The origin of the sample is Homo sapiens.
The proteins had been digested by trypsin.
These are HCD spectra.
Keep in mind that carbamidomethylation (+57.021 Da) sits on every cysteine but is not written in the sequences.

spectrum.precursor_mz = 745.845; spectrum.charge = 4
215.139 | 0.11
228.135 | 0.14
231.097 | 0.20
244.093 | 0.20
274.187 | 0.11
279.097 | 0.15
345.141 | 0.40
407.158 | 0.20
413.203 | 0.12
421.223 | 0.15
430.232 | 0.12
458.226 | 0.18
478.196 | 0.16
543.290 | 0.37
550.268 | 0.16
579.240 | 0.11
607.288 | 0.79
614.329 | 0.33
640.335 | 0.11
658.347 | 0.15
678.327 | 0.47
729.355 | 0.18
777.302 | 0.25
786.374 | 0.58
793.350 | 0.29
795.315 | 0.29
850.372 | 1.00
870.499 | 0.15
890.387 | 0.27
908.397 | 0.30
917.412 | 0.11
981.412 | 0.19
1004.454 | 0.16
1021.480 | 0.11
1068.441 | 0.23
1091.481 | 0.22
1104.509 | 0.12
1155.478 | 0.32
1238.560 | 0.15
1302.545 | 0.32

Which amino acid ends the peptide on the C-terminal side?
Arginine, written R.

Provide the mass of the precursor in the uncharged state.
2979.351 Da [(m/z − 1.00728) × 4].

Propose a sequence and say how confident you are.
YDQATDTILTVTENIFSSMGDAGEM[+15.9949]VR
Match probability: 0.99

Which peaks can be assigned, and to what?
y2 at 274.187; y3 at 421.223; y4 at 550.268; y5 at 607.288; y6 at 678.327; y7 at 793.350; y8 at 850.372; y9 at 981.412; y10 at 1068.441; y11 at 1155.478; y12 at 1302.545; b2 at 279.097; b3 at 407.158; b4 at 478.196; b5 at 579.240; b7 at 795.315; b8 at 908.397; b9 at 1021.480; y5-CH4SO at 543.290; y6-CH4SO at 614.329; y7-CH4SO at 729.355; y8-CH4SO at 786.374; y9-CH4SO at 917.412; y11-CH4SO at 1091.481; b7-H2O at 777.302; b8-H2O at 890.387; b9-NH3 at 1004.454; b10-H2O at 1104.509; internal-TI at 215.139; internal-NI at 228.135; internal-TE at 231.097; internal-DQ at 244.093; internal-TEN at 345.141; internal-TENI at 458.226

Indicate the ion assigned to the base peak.
Assignment for m/z 850.372: y8, i.e. the last 8 residues (GDAGEMVR), charge 1+.

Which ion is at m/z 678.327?
Ion: y6. m/z: 678.327. Corresponds to the last 6 residues (AGEMVR), charge 1+.